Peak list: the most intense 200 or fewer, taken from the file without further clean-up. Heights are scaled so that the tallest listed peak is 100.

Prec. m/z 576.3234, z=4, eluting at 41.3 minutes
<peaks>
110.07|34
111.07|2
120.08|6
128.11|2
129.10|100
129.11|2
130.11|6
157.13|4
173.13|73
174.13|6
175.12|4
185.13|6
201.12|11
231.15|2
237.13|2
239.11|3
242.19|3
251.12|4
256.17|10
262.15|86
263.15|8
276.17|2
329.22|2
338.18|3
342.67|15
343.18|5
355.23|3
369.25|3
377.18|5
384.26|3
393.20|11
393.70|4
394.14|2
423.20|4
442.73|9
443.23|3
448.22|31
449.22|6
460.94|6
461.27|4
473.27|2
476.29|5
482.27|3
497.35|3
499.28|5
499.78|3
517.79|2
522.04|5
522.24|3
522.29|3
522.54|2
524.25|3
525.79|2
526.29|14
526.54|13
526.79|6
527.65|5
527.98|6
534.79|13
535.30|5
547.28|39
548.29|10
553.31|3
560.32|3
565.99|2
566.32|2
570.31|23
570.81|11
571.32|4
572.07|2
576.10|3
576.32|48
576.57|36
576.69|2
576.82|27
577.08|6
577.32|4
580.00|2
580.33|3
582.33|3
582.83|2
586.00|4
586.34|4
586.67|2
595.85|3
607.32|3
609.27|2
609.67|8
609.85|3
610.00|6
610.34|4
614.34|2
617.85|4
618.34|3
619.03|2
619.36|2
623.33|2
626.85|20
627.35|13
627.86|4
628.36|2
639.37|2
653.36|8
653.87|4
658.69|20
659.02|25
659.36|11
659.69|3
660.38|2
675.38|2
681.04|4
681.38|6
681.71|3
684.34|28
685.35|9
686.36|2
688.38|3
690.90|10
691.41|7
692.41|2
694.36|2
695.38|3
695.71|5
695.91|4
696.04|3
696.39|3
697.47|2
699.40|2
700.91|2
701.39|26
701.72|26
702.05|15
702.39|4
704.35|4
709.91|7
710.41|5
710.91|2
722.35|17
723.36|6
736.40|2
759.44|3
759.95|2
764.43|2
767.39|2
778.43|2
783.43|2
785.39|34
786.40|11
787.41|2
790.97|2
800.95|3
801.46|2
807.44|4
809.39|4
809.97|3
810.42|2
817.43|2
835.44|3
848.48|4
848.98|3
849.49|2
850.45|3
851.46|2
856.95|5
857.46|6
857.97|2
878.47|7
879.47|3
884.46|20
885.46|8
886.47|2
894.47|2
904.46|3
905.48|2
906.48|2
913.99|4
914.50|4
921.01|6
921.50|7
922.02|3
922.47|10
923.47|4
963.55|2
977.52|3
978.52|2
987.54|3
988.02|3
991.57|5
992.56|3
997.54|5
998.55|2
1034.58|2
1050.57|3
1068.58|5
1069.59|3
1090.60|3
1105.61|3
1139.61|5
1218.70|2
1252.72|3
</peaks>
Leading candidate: SIKFMDSLKLAAIVTHVADSR [0.98]
Modifications: none
Elemental formula: C102H172N28O30S
Calculated monoisotopic mass: 2301.2515 Da
Matched intensity: 75%
Bonds covered: 19 of 20
Protein's organism: Akkermansia muciniphila
Residues the ladder does not order: S1-I2
What each peak is:
- 110.07: H immonium
- 111.07: H immonium isotope
- 120.08: F immonium
- 157.13: int(LA-CO)
- 173.13: a2
- 174.13: a2 isotope
- 175.12: y1
- 185.13: int(LA)
- 201.12: b2
- 237.13: int(HV)
- 239.11: int(TH)
- 242.19: int(IK)
- 256.17: int(LAA)
- 262.15: y2
- 263.15: y2 isotope
- 276.17: int(KF)
- 329.22: b3
- 338.18: int(VTH)
- 342.67: y6++
- 343.18: y6++ isotope
- 355.23: int(AAIV)
- 369.25: int(LAAI)
- 377.18: y3
- 384.26: int(KLAA)
- 393.20: y7++
- 393.70: y7++ isotope
- 394.14: int(FMD)
- 423.20: int(HVAD)
- 442.73: y8++
- 443.23: y8++ isotope
- 448.22: y4
- 449.22: y4 isotope
- 460.94: y13+++
- 461.27: y13+++ isotope
- 476.29: b4
- 499.28: y9++
- 499.78: y9++ isotope
- 525.79: b9++
- 526.29: y19++++
- 526.54: y19++++ isotope
- 526.79: y19++++ 2nd isotope
- 527.65: y15+++
- 527.98: y15+++ isotope
- 534.79: y10++
- 535.30: y10++ isotope
- 547.28: y5
- 548.29: y5 isotope
- 565.99: y16+++
- 566.32: y16+++ isotope
- 570.31: y11++
- 570.81: y11++ isotope
- 571.32: y11++ 2nd isotope
- 576.32: p++++
- 576.57: p++++ isotope
- 582.33: b10++
- 582.83: b10++ isotope
- 586.00: b16+++
- 586.34: b16+++ isotope
- 586.67: b16+++ 2nd isotope
- 607.32: b5
- 609.67: y17+++
- 610.00: y17+++ isotope
- 617.85: b11++
- 618.34: b11++ isotope
- 619.03: b17+++
- 619.36: b17+++ isotope
- 626.85: y12++
- 627.35: y12++ isotope
- 627.86: y12++ 2nd isotope
- 628.36: y12++ 3rd isotope
- 653.36: b12++
- 653.87: b12++ isotope
- 658.69: y18+++
- 659.02: y18+++ isotope
- 659.36: y18+++ 2nd isotope
- 659.69: y18+++ 3rd isotope
- 681.04: b19+++
- 684.34: y6
- 685.35: y6 isotope
- 690.90: y13++
- 691.41: y13++ isotope
- 694.36: a6
- 700.91: b13-H2O++
- 701.39: y19+++
- 701.72: y19+++ isotope
- 702.05: y19+++ 2nd isotope
- 702.39: y19+++ 3rd isotope
- 704.35: b6-H2O
- 709.91: b13++
- 710.41: b13++ isotope
- 710.91: b13++ 2nd isotope
- 722.35: b6
- 723.36: b6 isotope
- 759.44: b14++
- 785.39: y7
- 786.40: y7 isotope
- 790.97: y15++
- 800.95: b15-H2O++
- 801.46: b15-H2O++ isotope
- 809.39: b7
- 809.97: b15++
- 848.48: y16++
- 848.98: y16++ isotope
- 884.46: y8
- 885.46: y8 isotope
- 886.47: y8 2nd isotope
- 894.47: a8
- 904.46: b8-H2O
- 905.48: y17-NH3++
- 913.99: y17++
- 914.50: y17++ isotope
- 922.47: b8
- 923.47: b8 isotope
- 963.55: b18++
- 997.54: y9
- 1050.57: b9
- 1068.58: y10
- 1069.59: y10 isotope
- 1139.61: y11
- 1252.72: y12

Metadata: Species of origin: Akkermansia muciniphila ATCC BAA-835. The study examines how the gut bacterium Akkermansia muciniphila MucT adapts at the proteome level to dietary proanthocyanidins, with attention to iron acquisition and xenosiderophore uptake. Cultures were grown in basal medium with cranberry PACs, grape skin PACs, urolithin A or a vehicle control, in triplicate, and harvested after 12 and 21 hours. The digestion used trypsin. The measurements used Orbitrap Exploris 480 as the mass spectrometer and HCD for fragmentation.